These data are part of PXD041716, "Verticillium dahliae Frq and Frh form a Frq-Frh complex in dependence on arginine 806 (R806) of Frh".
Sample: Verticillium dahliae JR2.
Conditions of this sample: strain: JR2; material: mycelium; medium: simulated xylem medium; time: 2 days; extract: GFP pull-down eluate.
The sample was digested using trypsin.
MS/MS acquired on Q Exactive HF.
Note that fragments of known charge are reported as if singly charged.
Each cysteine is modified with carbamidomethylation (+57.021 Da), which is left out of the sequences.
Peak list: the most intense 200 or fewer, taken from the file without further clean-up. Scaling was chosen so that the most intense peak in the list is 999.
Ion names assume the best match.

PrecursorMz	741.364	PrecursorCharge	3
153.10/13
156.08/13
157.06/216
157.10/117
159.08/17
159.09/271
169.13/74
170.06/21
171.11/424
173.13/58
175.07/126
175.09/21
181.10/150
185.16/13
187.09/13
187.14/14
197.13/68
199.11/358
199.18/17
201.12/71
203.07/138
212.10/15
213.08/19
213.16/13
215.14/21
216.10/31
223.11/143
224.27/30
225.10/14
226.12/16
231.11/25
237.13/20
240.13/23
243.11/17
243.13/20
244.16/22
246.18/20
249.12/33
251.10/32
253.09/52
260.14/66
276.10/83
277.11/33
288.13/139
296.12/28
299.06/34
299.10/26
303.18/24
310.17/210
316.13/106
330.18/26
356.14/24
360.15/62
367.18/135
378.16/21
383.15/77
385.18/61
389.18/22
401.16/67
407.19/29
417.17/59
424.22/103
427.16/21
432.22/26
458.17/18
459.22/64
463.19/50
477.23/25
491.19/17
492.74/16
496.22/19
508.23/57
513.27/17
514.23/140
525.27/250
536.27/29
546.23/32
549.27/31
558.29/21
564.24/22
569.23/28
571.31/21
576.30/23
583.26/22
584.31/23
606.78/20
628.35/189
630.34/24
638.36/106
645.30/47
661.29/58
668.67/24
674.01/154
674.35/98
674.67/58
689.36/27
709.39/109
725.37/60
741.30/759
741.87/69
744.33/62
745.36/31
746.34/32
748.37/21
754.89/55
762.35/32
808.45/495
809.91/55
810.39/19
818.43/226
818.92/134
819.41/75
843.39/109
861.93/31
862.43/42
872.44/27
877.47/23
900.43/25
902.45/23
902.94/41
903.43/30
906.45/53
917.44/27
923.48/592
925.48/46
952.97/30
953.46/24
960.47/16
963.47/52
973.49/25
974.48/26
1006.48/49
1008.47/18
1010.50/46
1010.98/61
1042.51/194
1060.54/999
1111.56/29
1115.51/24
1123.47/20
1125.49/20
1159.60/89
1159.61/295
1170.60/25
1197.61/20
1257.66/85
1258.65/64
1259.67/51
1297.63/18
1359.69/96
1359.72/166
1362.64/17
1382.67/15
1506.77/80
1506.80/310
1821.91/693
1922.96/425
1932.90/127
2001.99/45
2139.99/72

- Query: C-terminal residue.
  Lysine, K.

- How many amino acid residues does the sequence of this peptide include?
  Residues: 19.

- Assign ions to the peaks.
  310.17 = y2, 424.22 = y3, 525.27 = y4, 808.45 = y7, 923.48 = y8, 1060.54 = y9, 1159.61 = y10, 1359.72 = y12, 1506.80 = y13, 818.43 = y14++, 1821.91 = y15, 1922.96 = y16, 674.01 = y17+++, 203.07 = b2, 401.16 = b4, 407.19 = y3-NH3, 508.23 = y4-NH3, 906.45 = y8-NH3, 571.31 = y10-H2O++, 809.91 = y14-NH3++, 902.45 = y15-H2O++, 902.94 = y15-NH3++, 952.97 = y16-H2O++, 2001.99 = y17-H2O, 383.15 = b4-H2O, 569.23 = b5-H2O, 175.07 = a2, 171.11 = int GI, 173.13 = int TV-CO, 181.10 = int PT-H2O, 187.14 = int IT-CO, 197.13 = int IT-H2O, 199.11 = int PT, 201.12 = int TV, 215.14 = int IT, 216.10 = int TN, 231.11 = int FT-H2O, 237.13 = int VH, 249.12 = int FT, 253.09 = int HN(deam), 260.14 = int TW-CO, 288.13 = int TW, 316.13 = int WE, 360.15 = int EFT-H2O, 378.16 = int EFT, 417.17 = int TWE, 463.19 = int WEF, 477.23 = int EFTV, 514.23 = int PTWE, 564.24 = int TWEF, 661.29 = int PTWEF, 762.35 = int PTWEFT, 159.09 = Imm-W, 674.35 = y17+++ isotope

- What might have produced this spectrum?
  #1 SDPTWEFTVVHN(deam)GIITNYK | firm, 99%